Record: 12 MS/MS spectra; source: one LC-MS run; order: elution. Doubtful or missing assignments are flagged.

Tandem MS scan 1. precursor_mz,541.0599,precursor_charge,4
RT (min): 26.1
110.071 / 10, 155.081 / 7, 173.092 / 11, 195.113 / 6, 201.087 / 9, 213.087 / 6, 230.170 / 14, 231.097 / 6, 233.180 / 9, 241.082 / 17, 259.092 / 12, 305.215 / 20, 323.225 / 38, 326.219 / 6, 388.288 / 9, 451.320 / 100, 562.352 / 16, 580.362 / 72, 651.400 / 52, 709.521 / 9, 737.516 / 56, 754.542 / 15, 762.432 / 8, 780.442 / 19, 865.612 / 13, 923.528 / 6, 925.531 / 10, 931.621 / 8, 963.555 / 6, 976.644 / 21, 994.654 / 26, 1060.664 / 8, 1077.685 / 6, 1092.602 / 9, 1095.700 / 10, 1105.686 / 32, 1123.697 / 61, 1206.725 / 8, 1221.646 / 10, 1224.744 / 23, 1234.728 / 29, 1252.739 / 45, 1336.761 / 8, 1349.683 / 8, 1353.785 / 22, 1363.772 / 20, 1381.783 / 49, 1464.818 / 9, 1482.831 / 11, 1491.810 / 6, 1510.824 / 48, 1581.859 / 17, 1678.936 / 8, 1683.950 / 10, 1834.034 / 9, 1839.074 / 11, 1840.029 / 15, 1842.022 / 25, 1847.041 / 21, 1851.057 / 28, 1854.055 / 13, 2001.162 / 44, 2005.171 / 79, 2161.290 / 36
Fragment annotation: 451.320 -> y1, 580.362 -> y2, 651.400 -> y3, 780.442 -> y4, 865.612 -> b2, 994.654 -> b3, 1123.697 -> b4, 562.352 -> b4^2+, 1252.739 -> b5, 1381.783 -> b6, 1510.824 -> b7, 1581.859 -> b8, 762.432 -> y4-H2O, 976.644 -> b3-H2O, 1105.686 -> b4-H2O, 1234.728 -> b5-H2O, 1363.772 -> b6-H2O, 1095.700 -> a4, 1224.744 -> a5, 1353.785 -> a6, 1482.831 -> a7, 173.092 -> int(EA-CO), 201.087 -> int(EA), 231.097 -> int(EE-CO), 241.082 -> int(EE-H2O), 259.092 -> int(EE), 305.215 -> cleaved tag
Best match: K[+304.2071]K[+304.2071]EEEEEAEK[+304.2071] (98%)
Precursor mass error: +0.4 ppm | Share of listed intensity explained: 57%

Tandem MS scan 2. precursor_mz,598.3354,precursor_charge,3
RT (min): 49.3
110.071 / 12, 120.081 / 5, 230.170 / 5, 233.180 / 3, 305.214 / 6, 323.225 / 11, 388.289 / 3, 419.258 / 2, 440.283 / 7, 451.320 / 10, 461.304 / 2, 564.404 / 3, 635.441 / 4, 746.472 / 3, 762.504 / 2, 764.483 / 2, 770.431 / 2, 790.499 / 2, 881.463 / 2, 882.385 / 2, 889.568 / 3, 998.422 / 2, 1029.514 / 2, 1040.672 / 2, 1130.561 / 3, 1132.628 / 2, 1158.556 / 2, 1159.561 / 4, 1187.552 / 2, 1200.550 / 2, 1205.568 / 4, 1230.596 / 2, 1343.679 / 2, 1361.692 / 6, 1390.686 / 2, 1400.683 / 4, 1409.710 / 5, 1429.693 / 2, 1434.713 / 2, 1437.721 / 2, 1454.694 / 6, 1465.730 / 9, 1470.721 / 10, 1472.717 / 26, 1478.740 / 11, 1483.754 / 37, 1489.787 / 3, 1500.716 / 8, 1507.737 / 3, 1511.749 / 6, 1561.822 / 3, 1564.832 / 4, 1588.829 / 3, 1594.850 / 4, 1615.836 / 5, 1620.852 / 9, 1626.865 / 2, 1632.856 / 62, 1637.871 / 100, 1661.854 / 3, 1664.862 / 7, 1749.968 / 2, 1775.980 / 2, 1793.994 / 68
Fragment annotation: 451.320 -> y1, 564.404 -> y2, 635.441 -> y3, 764.483 -> y4, 419.258 -> b1, 1029.514 -> b7, 1158.556 -> b8, 746.472 -> y4-H2O, 1130.561 -> a8, 305.214 -> cleaved tag
Best match: [+304.2071]-NTTGVTEEALK[+304.2071] and a sodium ion in place of a proton (+21.982 Da), position not fixed by the fragments (40%); alternatively another sequence or form (60%)

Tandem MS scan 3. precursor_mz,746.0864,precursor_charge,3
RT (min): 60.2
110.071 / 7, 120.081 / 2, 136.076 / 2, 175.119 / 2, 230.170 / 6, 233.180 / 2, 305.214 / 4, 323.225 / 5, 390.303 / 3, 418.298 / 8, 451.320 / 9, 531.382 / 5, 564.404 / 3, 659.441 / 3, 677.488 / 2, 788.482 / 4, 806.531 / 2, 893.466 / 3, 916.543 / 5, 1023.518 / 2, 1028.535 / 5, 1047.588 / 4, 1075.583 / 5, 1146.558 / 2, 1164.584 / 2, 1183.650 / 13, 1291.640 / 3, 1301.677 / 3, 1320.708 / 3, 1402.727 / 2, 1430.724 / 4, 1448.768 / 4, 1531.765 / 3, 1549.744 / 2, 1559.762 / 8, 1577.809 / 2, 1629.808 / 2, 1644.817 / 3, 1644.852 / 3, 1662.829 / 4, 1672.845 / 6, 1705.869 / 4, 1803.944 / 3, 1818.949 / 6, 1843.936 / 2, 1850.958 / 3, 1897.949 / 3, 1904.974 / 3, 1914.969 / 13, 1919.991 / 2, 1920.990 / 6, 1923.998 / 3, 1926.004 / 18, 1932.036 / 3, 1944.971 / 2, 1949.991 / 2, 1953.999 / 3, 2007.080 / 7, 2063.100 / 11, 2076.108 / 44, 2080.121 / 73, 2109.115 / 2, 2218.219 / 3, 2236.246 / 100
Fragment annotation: 451.320 -> y1, 564.404 -> y2, 677.488 -> y3, 806.531 -> y4, 1183.650 -> y7, 1320.708 -> y8, 1448.768 -> y9, 1577.809 -> y10, 1705.869 -> y11, 1818.949 -> y12, 418.298 -> b1, 531.382 -> b2, 659.441 -> b3, 788.482 -> b4, 916.543 -> b5, 1301.677 -> b8, 1430.724 -> b9, 1559.762 -> b10, 1672.845 -> b11, 893.466 -> b12^2+, 390.303 -> a1, 1402.727 -> a9, 1531.765 -> a10, 1644.852 -> a11, 2236.246 -> precursor, 110.071 -> imm H, 305.214 -> cleaved tag
Best match: [+304.2071]-LIQEQHPEEELIK[+304.2071] with a sodium ion in place of a proton (+21.982 Da) (unlocalised) (90%)

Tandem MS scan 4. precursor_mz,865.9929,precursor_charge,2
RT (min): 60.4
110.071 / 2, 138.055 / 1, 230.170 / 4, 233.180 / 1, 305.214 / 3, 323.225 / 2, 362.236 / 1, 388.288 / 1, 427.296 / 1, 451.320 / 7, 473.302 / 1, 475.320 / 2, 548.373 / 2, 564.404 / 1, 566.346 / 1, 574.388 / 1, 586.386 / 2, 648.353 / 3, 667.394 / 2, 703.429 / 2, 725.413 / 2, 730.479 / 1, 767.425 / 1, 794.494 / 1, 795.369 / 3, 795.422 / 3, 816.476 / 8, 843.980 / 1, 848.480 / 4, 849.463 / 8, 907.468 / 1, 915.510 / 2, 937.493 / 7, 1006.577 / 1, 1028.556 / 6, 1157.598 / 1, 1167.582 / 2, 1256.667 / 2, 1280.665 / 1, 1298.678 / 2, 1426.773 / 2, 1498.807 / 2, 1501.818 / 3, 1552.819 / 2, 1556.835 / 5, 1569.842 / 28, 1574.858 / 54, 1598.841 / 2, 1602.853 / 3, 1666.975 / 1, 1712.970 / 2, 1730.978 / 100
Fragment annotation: 451.320 -> y1, 564.404 -> y2, 794.494 -> y4, 1028.556 -> y6, 1157.598 -> y7, 1256.667 -> y8, 362.236 -> b1, 475.320 -> b2, 574.388 -> b3, 703.429 -> b4, 937.493 -> b6, 1167.582 -> b8, 1280.665 -> b9, 1730.978 -> precursor, 305.214 -> cleaved tag
Best match: [+304.2071]-GIVEPDTEIK[+304.2071] with a sodium ion in place of a proton (+21.982 Da); the site is not settled (40%); alternatively another sequence or form (60%)

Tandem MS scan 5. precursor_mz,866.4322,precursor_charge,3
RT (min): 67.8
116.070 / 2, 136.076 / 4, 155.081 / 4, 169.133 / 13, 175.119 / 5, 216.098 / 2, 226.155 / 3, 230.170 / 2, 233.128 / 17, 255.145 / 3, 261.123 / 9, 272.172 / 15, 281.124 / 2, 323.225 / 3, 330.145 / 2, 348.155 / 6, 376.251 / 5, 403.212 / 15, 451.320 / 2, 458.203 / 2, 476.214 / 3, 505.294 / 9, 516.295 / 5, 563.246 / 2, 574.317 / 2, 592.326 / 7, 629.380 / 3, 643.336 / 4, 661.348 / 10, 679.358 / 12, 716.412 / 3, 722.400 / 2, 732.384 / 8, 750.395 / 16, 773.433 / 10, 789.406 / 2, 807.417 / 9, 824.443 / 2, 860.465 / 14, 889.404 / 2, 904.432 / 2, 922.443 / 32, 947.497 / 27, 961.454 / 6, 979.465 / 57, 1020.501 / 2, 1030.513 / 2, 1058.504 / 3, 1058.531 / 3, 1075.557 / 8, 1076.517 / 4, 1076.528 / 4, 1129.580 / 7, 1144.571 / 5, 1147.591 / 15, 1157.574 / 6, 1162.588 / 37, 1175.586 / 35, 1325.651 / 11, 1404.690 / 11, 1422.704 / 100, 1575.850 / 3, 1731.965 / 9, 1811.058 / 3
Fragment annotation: 175.119 -> y1, 272.172 -> y2, 403.212 -> y3, 516.295 -> y4, 629.380 -> y5, 716.412 -> y6, 773.433 -> y7, 860.465 -> y8, 947.497 -> y9, 1075.557 -> y10, 1162.588 -> y11, 1325.651 -> y12, 1422.704 -> y13, 376.251 -> b1, 505.294 -> b2, 592.326 -> b3, 679.358 -> b4, 750.395 -> b5, 807.417 -> b6, 922.443 -> b7, 979.465 -> b8, 1076.517 -> b9, 1175.586 -> b10, 255.145 -> y2-NH3, 1058.531 -> y10-NH3, 1144.571 -> y11-H2O, 1404.690 -> y13-H2O, 574.317 -> b3-H2O, 661.348 -> b4-H2O, 732.384 -> b5-H2O, 789.406 -> b6-H2O, 904.432 -> b7-H2O, 961.454 -> b8-H2O, 1058.504 -> b9-H2O, 1157.574 -> b10-H2O, 722.400 -> a5, 1147.591 -> a10, 155.081 -> int(GP), 216.098 -> int(SQ), 233.128 -> int(PY-CO), 261.123 -> int(PY), 330.145 -> int(PYS-H2O), 348.155 -> int(PYS), 476.214 -> int(PYSQ), 563.246 -> int(PYSQS), 136.076 -> imm Y
Best match: [+304.2071]-AESSAGDGPVPYSQSSGSLIMPR (99%)
Precursor mass error: -0.6 ppm | Share of listed intensity explained: 90%

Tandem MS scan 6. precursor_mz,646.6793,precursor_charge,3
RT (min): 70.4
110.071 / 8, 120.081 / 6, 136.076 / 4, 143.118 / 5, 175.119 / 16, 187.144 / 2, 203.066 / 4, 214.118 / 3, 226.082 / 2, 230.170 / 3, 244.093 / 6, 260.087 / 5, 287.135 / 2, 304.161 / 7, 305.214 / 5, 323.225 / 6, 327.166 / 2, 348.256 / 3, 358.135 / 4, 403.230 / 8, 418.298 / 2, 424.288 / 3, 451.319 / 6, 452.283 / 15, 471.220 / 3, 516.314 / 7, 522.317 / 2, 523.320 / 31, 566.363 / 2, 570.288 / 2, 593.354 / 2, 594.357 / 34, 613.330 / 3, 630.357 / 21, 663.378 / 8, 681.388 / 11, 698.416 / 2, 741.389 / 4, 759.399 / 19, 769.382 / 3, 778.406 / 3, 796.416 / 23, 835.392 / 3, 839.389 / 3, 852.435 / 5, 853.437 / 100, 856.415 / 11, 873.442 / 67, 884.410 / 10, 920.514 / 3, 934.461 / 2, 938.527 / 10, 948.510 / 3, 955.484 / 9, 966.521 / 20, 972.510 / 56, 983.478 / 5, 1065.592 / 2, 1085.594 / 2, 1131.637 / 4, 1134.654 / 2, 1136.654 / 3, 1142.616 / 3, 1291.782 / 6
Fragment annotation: 175.119 -> y1, 304.161 -> y2, 403.230 -> y3, 516.314 -> y4, 630.357 -> y5, 759.399 -> y6, 873.442 -> y7, 972.510 -> y8, 1085.594 -> y9, 1142.616 -> y10, 452.283 -> b1, 523.320 -> b2, 594.357 -> b3, 681.388 -> b4, 796.416 -> b5, 853.437 -> b6, 966.521 -> b7, 1065.592 -> b8, 287.135 -> y2-NH3, 613.330 -> y5-NH3, 741.389 -> y6-H2O, 856.415 -> y7-NH3, 955.484 -> y8-NH3, 663.378 -> b4-H2O, 778.406 -> b5-H2O, 948.510 -> b7-H2O, 424.288 -> a1, 566.363 -> a3, 938.527 -> a7, 203.066 -> int(SD), 214.118 -> int(VN), 226.082 -> int(NE-H2O), 244.093 -> int(NE), 260.087 -> int(SDG), 358.135 -> int(NEN), 471.220 -> int(NENL), 120.081 -> imm F, 305.214 -> cleaved tag
Best match: [+304.2071]-FAASDGIVNENLVER (99%)
Precursor mass error: -0.9 ppm | Share of listed intensity explained: 84%

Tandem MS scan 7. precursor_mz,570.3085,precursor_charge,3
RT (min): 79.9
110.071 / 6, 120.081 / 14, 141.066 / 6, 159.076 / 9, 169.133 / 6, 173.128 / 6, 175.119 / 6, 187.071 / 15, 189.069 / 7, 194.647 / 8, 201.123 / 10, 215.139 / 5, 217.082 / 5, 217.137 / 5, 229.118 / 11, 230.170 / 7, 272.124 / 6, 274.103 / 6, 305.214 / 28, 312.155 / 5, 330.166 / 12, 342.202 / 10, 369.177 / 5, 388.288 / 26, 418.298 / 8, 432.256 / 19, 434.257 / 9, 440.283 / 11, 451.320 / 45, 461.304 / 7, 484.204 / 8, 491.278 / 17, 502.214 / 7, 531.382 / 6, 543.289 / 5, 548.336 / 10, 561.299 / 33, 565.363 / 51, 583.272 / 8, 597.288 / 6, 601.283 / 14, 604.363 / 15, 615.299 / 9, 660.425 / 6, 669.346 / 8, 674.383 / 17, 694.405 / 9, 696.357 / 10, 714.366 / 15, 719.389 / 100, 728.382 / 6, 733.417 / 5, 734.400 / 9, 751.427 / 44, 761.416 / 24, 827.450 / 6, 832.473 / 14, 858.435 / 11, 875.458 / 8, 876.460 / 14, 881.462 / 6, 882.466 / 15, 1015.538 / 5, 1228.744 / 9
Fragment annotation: 175.119 -> y1, 432.256 -> y4, 561.299 -> y5, 674.383 -> y6, 761.416 -> y7, 434.257 -> b1, 491.278 -> b2, 604.363 -> b3, 719.389 -> b4, 832.473 -> b5, 543.289 -> y5-H2O, 858.435 -> y8-H2O, 312.155 -> int(SLE-H2O), 330.166 -> int(SLE), 342.202 -> int(LDI), 305.214 -> cleaved tag
Best match: [+304.2071]-EGLDIN[+0.9840]SLESLGR via the M+1 peak (55%); alternatively [+304.2071]-EGLDINSLESLGR via the M+2 peak (30%)

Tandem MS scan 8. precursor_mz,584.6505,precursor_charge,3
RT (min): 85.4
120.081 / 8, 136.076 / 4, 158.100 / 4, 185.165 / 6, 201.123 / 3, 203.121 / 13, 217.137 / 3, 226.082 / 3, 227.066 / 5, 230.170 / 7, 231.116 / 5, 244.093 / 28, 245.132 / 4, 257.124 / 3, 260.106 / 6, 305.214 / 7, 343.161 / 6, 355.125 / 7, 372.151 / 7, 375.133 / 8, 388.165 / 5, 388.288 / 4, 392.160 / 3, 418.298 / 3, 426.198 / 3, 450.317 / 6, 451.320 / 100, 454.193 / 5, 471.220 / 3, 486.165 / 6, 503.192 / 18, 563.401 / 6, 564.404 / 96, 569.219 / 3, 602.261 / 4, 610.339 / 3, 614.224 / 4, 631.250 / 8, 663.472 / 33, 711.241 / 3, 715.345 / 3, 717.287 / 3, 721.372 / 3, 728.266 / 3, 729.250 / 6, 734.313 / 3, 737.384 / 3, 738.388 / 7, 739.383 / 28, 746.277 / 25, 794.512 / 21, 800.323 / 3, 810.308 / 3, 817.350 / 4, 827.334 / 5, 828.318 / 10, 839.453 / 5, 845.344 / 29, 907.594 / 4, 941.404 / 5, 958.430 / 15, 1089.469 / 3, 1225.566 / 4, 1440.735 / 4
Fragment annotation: 451.320 -> y1, 564.404 -> y2, 663.472 -> y3, 794.512 -> y4, 907.594 -> y5, 244.093 -> b2, 375.133 -> b3, 503.192 -> b4, 631.250 -> b5, 746.277 -> b6, 845.344 -> b7, 958.430 -> b8, 1089.469 -> b9, 226.082 -> b2-H2O, 227.066 -> b2-NH3, 486.165 -> b4-NH3, 614.224 -> b5-NH3, 728.266 -> b6-H2O, 729.250 -> b6-NH3, 827.334 -> b7-H2O, 828.318 -> b7-NH3, 941.404 -> b8-NH3, 817.350 -> a7, 203.121 -> int(MV-CO), 217.137 -> int(IM-CO), 231.116 -> int(MV), 245.132 -> int(IM), 257.124 -> int(QQ), 260.106 -> int(QM), 343.161 -> int(QDV), 372.151 -> int(QQD), 388.165 -> int(QMQ), 471.220 -> int(QQDV), 305.214 -> cleaved tag
Best match: DQMQQDVIMVLK[+304.2071] (98%)
Precursor mass error: +0.8 ppm | Share of listed intensity explained: 77%

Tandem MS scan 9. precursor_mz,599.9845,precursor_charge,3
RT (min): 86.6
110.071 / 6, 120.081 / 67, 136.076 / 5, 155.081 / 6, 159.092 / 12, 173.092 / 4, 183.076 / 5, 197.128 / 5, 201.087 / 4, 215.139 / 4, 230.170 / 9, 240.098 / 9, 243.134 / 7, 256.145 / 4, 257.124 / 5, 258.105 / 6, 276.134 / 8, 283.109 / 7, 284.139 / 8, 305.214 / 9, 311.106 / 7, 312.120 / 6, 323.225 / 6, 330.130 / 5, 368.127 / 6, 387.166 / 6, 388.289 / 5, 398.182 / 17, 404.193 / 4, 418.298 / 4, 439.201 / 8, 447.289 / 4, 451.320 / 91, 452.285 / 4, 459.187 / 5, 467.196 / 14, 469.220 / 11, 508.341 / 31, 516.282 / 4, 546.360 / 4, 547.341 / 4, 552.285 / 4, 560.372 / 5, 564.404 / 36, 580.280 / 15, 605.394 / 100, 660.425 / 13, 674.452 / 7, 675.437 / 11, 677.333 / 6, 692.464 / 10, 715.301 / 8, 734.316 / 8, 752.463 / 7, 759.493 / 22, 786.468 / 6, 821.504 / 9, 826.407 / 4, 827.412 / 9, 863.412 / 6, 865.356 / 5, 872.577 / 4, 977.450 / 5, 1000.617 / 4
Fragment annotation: 451.320 -> y1, 564.404 -> y2, 692.464 -> y3, 821.504 -> y4, 201.087 -> b2, 330.130 -> b3, 674.452 -> y3-H2O, 675.437 -> y3-NH3, 183.076 -> b2-H2O, 312.120 -> b3-H2O, 459.187 -> b4-H2O, 715.301 -> b6-H2O, 173.092 -> a2, 404.193 -> int(FQQ), 120.081 -> imm F, 305.214 -> cleaved tag
Best match: EAEFQQMLEQLK[+304.2071] (99%)
Precursor mass error: +0.7 ppm | Share of listed intensity explained: 38%

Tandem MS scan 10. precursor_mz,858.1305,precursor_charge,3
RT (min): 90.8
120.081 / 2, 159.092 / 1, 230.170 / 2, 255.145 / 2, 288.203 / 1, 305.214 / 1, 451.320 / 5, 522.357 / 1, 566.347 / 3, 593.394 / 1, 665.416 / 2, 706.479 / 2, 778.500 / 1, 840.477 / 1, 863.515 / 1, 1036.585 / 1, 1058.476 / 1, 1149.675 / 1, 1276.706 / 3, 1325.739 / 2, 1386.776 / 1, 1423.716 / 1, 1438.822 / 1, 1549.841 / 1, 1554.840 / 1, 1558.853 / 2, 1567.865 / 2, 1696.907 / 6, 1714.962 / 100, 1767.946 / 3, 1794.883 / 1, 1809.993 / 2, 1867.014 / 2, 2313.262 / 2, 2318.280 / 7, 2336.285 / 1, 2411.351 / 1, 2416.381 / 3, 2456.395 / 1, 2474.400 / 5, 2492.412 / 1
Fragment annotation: 451.320 -> y1, 566.347 -> y2, 665.416 -> y3, 778.500 -> y4, 1036.585 -> y6, 1149.675 -> y7, 1423.716 -> b7, 1794.883 -> b10, 1325.739 -> b7-H3PO4, 1438.822 -> b8-H3PO4, 1567.865 -> b9-H3PO4, 1696.907 -> b10-H3PO4, 1809.993 -> b11-H3PO4, 305.214 -> cleaved tag
Best match: [+304.2071]-SK[+304.2071]S[+79.9663]MTAELEELVDK[+304.2071] (40%); alternatively [+304.2071]-SK[+304.2071]SMT[+79.9663]AELEELVDK[+304.2071] (35%); alternatively [+304.2071]-S[+79.9663]K[+304.2071]SMTAELEELVDK[+304.2071] (20%)

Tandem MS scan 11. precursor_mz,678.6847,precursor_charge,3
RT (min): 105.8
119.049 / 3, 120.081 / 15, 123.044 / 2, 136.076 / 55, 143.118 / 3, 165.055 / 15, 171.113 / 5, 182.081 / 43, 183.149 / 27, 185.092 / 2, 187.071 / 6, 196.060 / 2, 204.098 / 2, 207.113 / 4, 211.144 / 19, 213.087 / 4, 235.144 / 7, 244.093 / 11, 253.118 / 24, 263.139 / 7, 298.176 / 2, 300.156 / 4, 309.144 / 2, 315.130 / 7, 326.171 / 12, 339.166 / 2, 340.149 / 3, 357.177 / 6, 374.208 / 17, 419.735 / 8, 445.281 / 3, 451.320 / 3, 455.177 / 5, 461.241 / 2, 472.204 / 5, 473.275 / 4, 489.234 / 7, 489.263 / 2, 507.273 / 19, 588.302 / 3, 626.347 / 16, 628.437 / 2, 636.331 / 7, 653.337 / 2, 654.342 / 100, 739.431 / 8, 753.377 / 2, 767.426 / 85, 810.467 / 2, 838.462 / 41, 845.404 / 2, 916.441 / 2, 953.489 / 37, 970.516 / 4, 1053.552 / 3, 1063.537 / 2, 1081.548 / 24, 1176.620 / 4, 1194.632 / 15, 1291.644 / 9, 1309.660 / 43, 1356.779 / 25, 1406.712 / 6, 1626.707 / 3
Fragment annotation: 182.081 -> y1, 253.118 -> y2, 507.273 -> b2, 654.342 -> b3, 767.426 -> b4, 838.462 -> b5, 953.489 -> b6, 1081.548 -> b7, 1194.632 -> b8, 1309.660 -> b9, 1406.712 -> b10, 489.263 -> b2-H2O, 636.331 -> b3-H2O, 1063.537 -> b7-H2O, 1176.620 -> b8-H2O, 1291.644 -> b9-H2O, 626.347 -> a3, 739.431 -> a4, 810.467 -> a5, 1053.552 -> a7, 143.118 -> int(VA-CO), 171.113 -> int(VA), 183.149 -> int(PI-CO), 185.092 -> int(DP-CO), 187.071 -> int(AD), 211.144 -> int(PI), 213.087 -> int(DP), 235.144 -> int(YV-CO), 244.093 -> int(DQ), 263.139 -> int(YV), 300.156 -> int(LAD), 315.130 -> int(ADQ), 326.171 -> int(LDP), 357.177 -> int(DQL), 374.208 -> int(PIY), 472.204 -> int(DQLD), 473.275 -> int(PIYV), 489.234 -> int(DPIY), 120.081 -> imm F, 136.076 -> imm Y
Best match: [+304.2071]-DSFLADQLDPIYVAY (99%)
Precursor mass error: +0.2 ppm | Share of listed intensity explained: 87%

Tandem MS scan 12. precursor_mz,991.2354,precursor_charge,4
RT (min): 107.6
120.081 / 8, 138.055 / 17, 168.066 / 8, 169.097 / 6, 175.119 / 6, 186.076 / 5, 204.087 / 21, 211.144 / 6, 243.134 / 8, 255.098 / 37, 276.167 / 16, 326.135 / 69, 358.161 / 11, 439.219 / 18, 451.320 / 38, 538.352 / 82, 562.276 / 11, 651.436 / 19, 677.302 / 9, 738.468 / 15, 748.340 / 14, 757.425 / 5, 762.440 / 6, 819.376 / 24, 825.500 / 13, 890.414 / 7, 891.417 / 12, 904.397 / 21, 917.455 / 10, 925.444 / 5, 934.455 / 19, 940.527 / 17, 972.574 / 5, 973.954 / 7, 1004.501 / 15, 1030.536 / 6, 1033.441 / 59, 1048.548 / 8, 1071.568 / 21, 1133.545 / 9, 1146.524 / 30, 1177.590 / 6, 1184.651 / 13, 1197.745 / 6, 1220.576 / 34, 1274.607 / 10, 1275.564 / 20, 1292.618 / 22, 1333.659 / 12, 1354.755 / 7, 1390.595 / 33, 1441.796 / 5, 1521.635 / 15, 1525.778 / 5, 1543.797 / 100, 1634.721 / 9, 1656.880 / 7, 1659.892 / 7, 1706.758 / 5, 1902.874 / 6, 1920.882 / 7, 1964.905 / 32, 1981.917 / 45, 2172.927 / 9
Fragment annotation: 451.320 -> y1, 538.352 -> y2, 651.436 -> y3, 738.468 -> y4, 825.500 -> y5, 940.527 -> y6, 1071.568 -> y7, 1184.651 -> y8, 1354.755 -> y10, 1441.796 -> y11, 1659.892 -> y13, 904.397 -> b5, 1033.441 -> b6, 1146.524 -> b7, 1275.564 -> b8, 1390.595 -> b9, 1521.635 -> b10, 1634.721 -> b11, 1048.548 -> b7-H3PO4, 1177.590 -> b8-H3PO4, 1292.618 -> b9-H3PO4, 2172.927 -> b17-NH3, 169.097 -> int(PA), 243.134 -> int(EL), 358.161 -> int(LED), 120.081 -> imm F
Best match: [+304.2071]-TTTS[+79.9663]EELEDMLESGNPAIFASGIIMDSSISK[+304.2071] (40%); alternatively [+304.2071]-TT[+79.9663]TSEELEDMLESGNPAIFASGIIMDSSISK[+304.2071] (25%); alternatively [+304.2071]-TTT[+79.9663]SEELEDMLESGNPAIFASGIIMDSSISK[+304.2071] (20%); alternatively [+304.2071]-T[+79.9663]TTSEELEDMLESGNPAIFASGIIMDSSISK[+304.2071] (15%)

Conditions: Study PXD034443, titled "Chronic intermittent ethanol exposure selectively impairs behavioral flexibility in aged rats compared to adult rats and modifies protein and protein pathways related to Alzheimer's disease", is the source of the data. Sample source (organism): Rattus norvegicus. Sample details: material: hippocampus; time: young adult (8 weeks old at start); tmt mix: ethanol gavage and water gavage rats; fraction: 19. Cleaved with trypsin. Spectra from Q Exactive HF.